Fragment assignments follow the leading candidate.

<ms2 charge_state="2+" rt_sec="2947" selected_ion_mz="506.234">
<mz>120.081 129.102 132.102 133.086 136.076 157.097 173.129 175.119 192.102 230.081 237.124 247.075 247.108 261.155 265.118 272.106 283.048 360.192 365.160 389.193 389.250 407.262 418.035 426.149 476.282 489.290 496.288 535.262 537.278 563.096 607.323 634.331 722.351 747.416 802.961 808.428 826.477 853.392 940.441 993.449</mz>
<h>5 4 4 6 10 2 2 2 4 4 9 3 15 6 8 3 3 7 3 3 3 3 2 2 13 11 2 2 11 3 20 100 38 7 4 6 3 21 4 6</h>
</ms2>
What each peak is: y1 (175.119), b3-H2O (272.106), y3 (389.250), y4 (476.282), y5 (607.323), y6 (722.351), y7 (853.392)
Putative peptide: GTMDMSITR
Posterior probability: 0.99
Calculated mass: 1010.4525 Da
Matched intensity: 27%
Bonds covered: 6 of 8
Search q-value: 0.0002

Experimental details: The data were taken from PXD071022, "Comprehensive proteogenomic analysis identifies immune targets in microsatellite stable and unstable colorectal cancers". Species of origin: Homo sapiens. The sample: material: primary tumor tissue (colon); clinical group: gastrointestinal stromal tumor; extract: HLA class I peptides (W6/32 immunoprecipitation). Digestion enzyme: none used. Instrument: Orbitrap Ascend.